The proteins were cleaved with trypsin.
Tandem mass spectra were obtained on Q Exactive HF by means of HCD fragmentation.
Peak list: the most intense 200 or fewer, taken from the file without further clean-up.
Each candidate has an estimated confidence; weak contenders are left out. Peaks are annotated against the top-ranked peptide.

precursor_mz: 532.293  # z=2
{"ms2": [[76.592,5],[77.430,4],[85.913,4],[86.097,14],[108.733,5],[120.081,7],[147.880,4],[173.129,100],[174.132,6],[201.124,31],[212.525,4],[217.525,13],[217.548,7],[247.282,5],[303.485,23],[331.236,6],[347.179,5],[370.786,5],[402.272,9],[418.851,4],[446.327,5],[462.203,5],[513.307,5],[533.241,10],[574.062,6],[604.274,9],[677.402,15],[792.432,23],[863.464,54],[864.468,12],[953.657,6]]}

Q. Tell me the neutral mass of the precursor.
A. Subtract 1.00728 from the m/z and multiply the result by 2: 1062.571 Da.

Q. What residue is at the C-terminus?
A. That is lysine (K).

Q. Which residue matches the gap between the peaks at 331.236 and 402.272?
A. Observed 71.036, residue mass 71.037, matched to alanine (A).

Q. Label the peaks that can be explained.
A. 331.236 y3 +ALK, 402.272 y4 +A, 677.402 y6 +FQ, 792.432 y7 +D, 863.464 y8 +A, 201.124 b2 +SL, 513.307 y5-NH3, 173.129 a2, 462.203 int. ADFQ, 86.097 imm(L/I), 120.081 imm(F), 174.132 a2 M+1, 864.468 y8 M+1

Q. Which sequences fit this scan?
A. SLADFQAALK - confident, 99%

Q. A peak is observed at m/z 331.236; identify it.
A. The m/z 331.236 peak is y3, meaning the last 3 residues (ALK), charge 1+.

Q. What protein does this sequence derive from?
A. 26S proteasome non-ATPase regulatory subunit 11 (Rpn6, Q7KLV9), residues 298 to 307.

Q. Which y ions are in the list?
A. y3, y4, y6, y7 and y8.